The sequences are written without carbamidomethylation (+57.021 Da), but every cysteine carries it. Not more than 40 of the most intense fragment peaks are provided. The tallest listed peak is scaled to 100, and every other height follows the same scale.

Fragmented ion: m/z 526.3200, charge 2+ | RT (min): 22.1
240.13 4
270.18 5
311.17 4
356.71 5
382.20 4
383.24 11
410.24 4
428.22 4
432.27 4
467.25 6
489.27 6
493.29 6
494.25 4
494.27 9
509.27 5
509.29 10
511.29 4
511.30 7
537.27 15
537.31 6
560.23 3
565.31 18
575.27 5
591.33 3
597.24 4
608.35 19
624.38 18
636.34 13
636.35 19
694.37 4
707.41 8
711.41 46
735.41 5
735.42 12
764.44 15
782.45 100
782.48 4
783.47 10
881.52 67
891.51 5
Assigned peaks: y3 +HVK (383.24); y4 +Q (511.30); y5 +I (624.38); y6 +S (711.41); y7 +A (782.45); y8 +V (881.52); b3 +AVV (270.18); y4-H2O (493.29); y4-NH3 (494.27); y6-NH3 (694.37); y7-H2O (764.44); b5-H2O (410.24)
Putative peptide: AVVASIQHVK, probability 0.99
Chemical formula: C47H82N14O13 | Precursor error: +6.5 ppm | Backbone bonds with an ion: 6 of 9

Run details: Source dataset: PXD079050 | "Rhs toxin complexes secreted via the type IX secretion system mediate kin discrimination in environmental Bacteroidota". The sample was obtained from Chryseobacterium nematophagum. The protease here was trypsin. These spectra were measured on timsTOF HT.